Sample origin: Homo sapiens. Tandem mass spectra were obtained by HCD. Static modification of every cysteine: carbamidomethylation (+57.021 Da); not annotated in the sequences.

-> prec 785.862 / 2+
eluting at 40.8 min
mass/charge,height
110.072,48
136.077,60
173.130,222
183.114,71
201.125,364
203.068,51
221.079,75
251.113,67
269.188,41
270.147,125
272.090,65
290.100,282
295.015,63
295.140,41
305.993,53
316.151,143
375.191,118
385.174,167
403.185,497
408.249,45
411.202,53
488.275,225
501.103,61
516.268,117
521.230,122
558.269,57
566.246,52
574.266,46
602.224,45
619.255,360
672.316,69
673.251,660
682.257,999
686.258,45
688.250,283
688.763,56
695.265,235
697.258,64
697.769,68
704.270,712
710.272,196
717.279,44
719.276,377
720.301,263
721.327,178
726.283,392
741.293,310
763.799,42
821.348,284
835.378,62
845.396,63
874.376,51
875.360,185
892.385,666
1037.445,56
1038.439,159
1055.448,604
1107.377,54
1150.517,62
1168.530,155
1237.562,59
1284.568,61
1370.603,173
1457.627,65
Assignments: Imm-H = 110.072 | Imm-Y = 136.077 | a2 = 173.130 | b2-18 = 183.114 | b2 = 201.125 | y2-18 = 203.068 | y2 = 221.079 | b3-18 = 270.147 | SSD-18 internal = 272.090 | SSD internal = 290.100 | SDL internal = 316.151 | a4 = 375.191 | b4-18 = 385.174 | b4 = 403.185 | ATTH internal = 411.202 | a5 = 488.275 | b5 = 516.268 | y5-17 = 602.224 | y5 = 619.255 | y6 = 720.301 | y7 = 821.348 | y8-18 = 874.376 | y8-17 = 875.360 | y8 = 892.385 | y9-18 = 1037.445 | y9 = 1055.448 | y10-18 = 1150.517 | y10 = 1168.530 | y12 = 1370.603 | y13 = 1457.627
Ranked matches:
1. LSSDLYATTHFNSD, 99%
Mods: none; Formula: C68H99N17O26; Organism: Homo sapiens